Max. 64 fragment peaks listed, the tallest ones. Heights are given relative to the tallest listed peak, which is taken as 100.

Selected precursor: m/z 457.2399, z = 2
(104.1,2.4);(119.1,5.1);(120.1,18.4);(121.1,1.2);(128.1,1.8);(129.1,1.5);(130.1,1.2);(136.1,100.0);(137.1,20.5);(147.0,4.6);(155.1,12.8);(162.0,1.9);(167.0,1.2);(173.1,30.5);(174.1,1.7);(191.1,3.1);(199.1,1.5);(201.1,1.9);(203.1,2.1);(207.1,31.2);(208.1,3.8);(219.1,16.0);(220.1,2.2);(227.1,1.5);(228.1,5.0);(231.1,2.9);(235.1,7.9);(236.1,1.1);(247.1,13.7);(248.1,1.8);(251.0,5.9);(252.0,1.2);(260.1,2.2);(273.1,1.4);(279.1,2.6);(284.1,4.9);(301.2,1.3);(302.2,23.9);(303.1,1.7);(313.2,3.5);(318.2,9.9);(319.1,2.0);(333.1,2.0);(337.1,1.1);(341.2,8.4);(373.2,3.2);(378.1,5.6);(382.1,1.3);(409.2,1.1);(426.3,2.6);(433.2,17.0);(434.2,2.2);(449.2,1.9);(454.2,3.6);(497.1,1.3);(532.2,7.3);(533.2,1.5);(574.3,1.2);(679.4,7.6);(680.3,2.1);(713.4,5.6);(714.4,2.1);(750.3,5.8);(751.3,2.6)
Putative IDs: {"YAFVMFK(+8)": "99%"}
Modifications: a heavy SILAC label on K7; Error: -0.7 ppm; Protein match: RNA-binding protein 12B (RBM12B, Q8IXT5); Protein positions: 326-332; Organism: Homo sapiens; Observed mass: 912.465 Da; Stretches of unproven order: none
Ions assigned:
104.1 → immonium M
120.1 → immonium F
155.1 → y1
207.1 → a2
235.1 → b2
284.1 → y2-H2O
302.2 → y2
433.2 → y3
434.2 → y3 13C
532.2 → y4
533.2 → y4 13C
679.4 → y5
680.3 → y5 13C
750.3 → y6
751.3 → y6 13C

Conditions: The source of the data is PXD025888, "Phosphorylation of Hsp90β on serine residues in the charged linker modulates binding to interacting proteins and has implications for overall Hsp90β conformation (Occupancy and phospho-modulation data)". Biological source: Homo sapiens. The data come from Orbitrap Fusion. Fragment tolerance: 0.5 m/z.